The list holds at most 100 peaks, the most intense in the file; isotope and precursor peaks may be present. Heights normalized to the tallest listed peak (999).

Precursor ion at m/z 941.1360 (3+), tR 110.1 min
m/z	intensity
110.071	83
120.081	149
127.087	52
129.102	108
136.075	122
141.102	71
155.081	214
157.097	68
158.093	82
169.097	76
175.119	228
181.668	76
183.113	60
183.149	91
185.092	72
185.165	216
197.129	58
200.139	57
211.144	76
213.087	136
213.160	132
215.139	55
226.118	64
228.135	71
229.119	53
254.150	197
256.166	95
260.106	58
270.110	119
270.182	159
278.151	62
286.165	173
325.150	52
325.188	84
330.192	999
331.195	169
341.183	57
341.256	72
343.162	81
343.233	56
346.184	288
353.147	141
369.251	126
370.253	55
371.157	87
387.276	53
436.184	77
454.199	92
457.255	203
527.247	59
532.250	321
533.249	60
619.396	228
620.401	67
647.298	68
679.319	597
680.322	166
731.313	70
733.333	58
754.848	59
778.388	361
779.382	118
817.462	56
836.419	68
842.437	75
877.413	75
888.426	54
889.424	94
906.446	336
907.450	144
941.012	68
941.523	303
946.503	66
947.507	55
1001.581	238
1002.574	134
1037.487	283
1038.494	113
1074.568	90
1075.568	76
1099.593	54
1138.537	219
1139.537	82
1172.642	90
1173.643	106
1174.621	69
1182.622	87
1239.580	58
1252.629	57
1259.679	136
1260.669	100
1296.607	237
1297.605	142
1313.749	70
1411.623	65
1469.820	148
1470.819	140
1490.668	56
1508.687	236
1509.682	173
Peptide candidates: {"IVGVVENMSGLTLPDGTTMQVFGEGGGR": "confident"}
Mods: none | Error: +2.7 ppm | Intensity explained: 54% | Bonds covered: 17 of 27 | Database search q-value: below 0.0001 | From protein: Iron-sulfur cluster carrier protein (mrp, P9WJN7) | Position in protein: 279-306
Labelled peaks:
ion	m/z
immonium F	120.081
internal VG-CO	129.102
internal VG	157.097
y1-NH3	158.093
y1	175.119
internal LP-CO	183.149
internal PD-CO	185.092
a2	185.165
internal LT-H2O	197.129
internal QV-CO	200.139
internal LP	211.144
internal PD	213.087
b2	213.160
internal LT	215.139
internal QV	228.135
internal VE	229.119
internal VGV	256.166
internal MQ	260.106
internal PDG	270.110
b3	270.182
internal VEN-H2O	325.150
a4	341.256
internal VEN	343.162
y4	346.184
b4	369.251
b4 isotope	370.253
internal PDGT	371.157
y6	532.250
y6 isotope	533.249
y7	679.319
y7 isotope	680.322
y15++	754.848
y8	778.388
b8	842.437
y9-H2O	888.426
y9-NH3	889.424
y9	906.446
y9 isotope	907.450
y10	1037.487
y10 isotope	1038.494
b11	1099.593
y11	1138.537
y11 isotope	1139.537
b12-H2O	1182.622
y12	1239.580
y13	1296.607
y13 isotope	1297.605
y14	1411.623
y15-H2O	1490.668
y15	1508.687
y15 isotope	1509.682

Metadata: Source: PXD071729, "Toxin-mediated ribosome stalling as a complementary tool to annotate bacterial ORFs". The biological material was derived from Mycobacterium tuberculosis H37Rv. Proteolytic enzyme: trypsin. Instrument: Orbitrap Eclipse.